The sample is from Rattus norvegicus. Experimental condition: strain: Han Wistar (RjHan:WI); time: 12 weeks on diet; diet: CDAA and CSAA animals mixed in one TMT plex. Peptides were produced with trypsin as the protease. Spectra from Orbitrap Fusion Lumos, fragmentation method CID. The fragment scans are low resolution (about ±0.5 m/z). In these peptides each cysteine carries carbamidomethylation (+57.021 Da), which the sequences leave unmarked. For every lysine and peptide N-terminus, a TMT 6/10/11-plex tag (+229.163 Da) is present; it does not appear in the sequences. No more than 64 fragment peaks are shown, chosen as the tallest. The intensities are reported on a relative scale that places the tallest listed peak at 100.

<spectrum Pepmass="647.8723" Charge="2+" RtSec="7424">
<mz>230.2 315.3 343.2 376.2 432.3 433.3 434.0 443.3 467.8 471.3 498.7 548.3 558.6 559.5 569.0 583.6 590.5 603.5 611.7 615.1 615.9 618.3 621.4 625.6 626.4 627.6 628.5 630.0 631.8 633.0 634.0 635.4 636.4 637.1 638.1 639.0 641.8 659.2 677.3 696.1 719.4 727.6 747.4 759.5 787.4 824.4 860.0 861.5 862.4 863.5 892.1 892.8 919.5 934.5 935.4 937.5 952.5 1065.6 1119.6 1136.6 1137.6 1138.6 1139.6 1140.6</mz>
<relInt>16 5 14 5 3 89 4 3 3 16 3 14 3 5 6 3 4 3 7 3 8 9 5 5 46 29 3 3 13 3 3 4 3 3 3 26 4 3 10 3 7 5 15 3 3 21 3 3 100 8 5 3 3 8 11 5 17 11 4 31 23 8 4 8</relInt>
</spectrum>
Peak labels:
a(1)	315.3
b(1)	343.2
y(1)	376.2
y(2)	433.3
a(2)	443.3
b(2)	471.3
y(3)	548.3
a(3)	590.5
b(3)	618.3
precursor-H2O++	639.0
y(4)	677.3
a(4)	719.4
b(4)	747.4
y(5)	824.4
b(5)	862.4
b(5) M+1	863.5
b(6)	919.5
y(6)-H2O	934.5
y(6)-NH3	935.4
y(6)	952.5
Interpretation: LQFEDGK
Confidence in the match: 0.99
Elemental formula: C53[13C]8H97N11[15N]2O17; Cleavages seen: 6 of 6; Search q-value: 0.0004; Specificity: one end was not made by the enzyme